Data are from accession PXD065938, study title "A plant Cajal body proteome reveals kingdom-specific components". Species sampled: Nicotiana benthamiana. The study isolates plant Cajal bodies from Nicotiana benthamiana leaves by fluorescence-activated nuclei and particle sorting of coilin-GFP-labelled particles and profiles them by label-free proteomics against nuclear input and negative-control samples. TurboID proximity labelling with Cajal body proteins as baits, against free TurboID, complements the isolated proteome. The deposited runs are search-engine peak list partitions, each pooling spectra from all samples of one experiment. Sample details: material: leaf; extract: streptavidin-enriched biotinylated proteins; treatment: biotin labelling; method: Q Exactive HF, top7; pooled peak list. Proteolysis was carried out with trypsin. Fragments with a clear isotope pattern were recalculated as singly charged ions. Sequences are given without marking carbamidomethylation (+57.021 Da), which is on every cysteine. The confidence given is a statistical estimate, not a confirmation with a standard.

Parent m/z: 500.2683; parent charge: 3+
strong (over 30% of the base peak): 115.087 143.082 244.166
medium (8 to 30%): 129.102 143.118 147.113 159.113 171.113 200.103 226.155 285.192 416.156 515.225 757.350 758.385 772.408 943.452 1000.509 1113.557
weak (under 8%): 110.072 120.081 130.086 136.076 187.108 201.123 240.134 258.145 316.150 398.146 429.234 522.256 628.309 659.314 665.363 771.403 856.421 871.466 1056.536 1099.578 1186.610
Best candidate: AAGLSVEIVHYDPK
Confidence in the match: 0.99
Could also be: none close
Elemental formula: C68H107N17O21 | Mass error: +0.2 ppm | Share of listed intensity explained: 79% | Bond coverage: 11 of 13
Peaks accounted for: 110.072 -> immonium H; 115.087 -> a2; 129.102 -> y1-H2O; 130.086 -> y1-NH3; 136.076 -> immonium Y; 143.082 -> b2; 143.118 -> internal GL-CO; 147.113 -> y1; 159.113 -> internal SV-CO; 171.113 -> internal GL; 187.108 -> internal SV; 200.103 -> b3; 201.123 -> internal LS; 226.155 -> y2-H2O; 240.134 -> internal GLS-H2O; 244.166 -> y2; 258.145 -> internal GLS; 316.150 -> internal SVE; 416.156 -> internal HYD; 429.234 -> internal LSVE; 515.225 -> internal VHYD; 522.256 -> y4; 659.314 -> y5; 758.385 -> y6; 871.466 -> y7; 1000.509 -> y8; 1099.578 -> y9; 1186.610 -> y10